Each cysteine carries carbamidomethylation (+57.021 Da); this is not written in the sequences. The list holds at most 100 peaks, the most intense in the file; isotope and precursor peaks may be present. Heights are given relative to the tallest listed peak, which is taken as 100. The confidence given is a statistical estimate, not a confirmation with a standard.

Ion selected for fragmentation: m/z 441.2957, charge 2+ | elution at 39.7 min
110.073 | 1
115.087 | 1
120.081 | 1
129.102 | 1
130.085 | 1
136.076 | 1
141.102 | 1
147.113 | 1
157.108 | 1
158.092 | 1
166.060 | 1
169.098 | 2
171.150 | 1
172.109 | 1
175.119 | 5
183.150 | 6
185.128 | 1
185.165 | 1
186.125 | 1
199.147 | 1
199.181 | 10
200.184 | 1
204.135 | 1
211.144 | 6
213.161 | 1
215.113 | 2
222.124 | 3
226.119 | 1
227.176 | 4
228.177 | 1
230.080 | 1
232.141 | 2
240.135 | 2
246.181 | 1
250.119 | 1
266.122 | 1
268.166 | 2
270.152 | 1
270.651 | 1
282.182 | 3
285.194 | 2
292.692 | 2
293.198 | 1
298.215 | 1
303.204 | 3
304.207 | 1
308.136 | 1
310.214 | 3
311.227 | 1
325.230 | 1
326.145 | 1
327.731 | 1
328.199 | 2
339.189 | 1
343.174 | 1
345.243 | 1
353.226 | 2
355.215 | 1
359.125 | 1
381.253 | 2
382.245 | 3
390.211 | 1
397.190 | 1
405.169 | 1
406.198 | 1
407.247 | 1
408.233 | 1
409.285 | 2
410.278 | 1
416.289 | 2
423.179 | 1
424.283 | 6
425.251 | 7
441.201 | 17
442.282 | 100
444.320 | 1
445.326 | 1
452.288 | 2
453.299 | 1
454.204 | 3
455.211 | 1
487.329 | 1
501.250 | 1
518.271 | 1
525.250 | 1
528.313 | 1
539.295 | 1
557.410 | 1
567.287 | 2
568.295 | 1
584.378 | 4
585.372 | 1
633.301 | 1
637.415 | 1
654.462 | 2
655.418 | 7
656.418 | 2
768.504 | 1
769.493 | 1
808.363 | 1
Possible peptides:
#1 LIAPALVGK	99%
PTMs: none
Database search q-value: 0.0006
Precursor neutral mass: 880.577 Da
Order not shown by the fragments: none
Peaks accounted for: 147.11 y1 +K, 204.14 y2 +G, 303.20 y3 +V, 416.29 y4 +L, 487.33 y5 +A, 584.38 y6 +P, 292.69 y6 2+, 655.42 y7 +A, 768.50 y8 +I, 227.18 b2 +LI, 298.22 b3 +A, 129.10 y1-H2O, 130.09 y1-NH3, 186.13 y2-H2O, 285.19 y3-H2O, 199.18 a2, 240.14 int APA, 282.18 int IAP, 381.25 int PALV, 200.18 a2 13C, 228.18 b2 13C, 304.21 y3 13C, 656.42 y7 13C
Probable co-eluting peptide: TSHQLVPIVVVK (3+, m/z 440.61): 246.18 y2, 326.15 b3, 444.32 y4, 454.20 b4, 567.29 b5, 654.46 y6

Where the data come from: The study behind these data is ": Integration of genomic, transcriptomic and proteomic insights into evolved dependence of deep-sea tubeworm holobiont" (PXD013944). Sample conditions: organism: Paraescarpia echinospica with endosymbiont; material: trophosome; setting: deep-sea cold seep. Protease: trypsin. Measured on LTQ Orbitrap.